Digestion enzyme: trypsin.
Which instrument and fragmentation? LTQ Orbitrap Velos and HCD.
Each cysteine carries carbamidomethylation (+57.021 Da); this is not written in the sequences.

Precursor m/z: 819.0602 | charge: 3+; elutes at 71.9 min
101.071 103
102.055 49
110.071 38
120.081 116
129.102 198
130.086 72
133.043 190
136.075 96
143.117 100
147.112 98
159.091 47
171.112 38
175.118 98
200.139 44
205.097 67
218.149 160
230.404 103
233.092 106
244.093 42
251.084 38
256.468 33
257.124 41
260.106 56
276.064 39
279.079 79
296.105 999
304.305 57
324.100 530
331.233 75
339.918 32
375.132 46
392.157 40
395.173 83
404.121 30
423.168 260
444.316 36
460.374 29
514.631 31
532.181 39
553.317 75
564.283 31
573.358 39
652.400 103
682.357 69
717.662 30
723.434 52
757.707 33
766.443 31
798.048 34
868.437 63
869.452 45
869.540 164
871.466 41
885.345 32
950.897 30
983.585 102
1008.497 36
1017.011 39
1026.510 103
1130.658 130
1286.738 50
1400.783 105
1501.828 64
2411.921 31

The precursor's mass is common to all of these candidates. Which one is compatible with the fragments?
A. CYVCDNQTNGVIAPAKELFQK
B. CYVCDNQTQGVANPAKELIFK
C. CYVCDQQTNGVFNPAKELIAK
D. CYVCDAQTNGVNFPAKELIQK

C

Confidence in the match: 99%
Ion assignments: 101.071 = Imm-Q | 102.055 = Imm-E | 120.081 = Imm-F | 129.102 = y1-H2O | 130.086 = y1-NH3 | 133.043 = a1 | 136.075 = Imm-Y | 147.112 = y1 | 200.139 = y2-H2O | 218.149 = y2 | 244.093 = int. DQ | 257.124 = int. QQ | 260.106 = int. VC | 276.064 = int. CD | 296.105 = a2 | 324.100 = b2 | 331.233 = y3 | 375.132 = int. VCD | 395.173 = a3 | 404.121 = int. CDQ | 423.168 = b3 | 444.316 = y4 | 532.181 = int. CDQQ | 573.358 = y5 | 652.400 = int. PAKELI | 869.540 = y8 | 983.585 = y9 | 1008.497 = y18-NH3^2+ | 1017.011 = y18^2+ | 1130.658 = y10 | 1286.738 = y12 | 1400.783 = y13 | 1501.828 = y14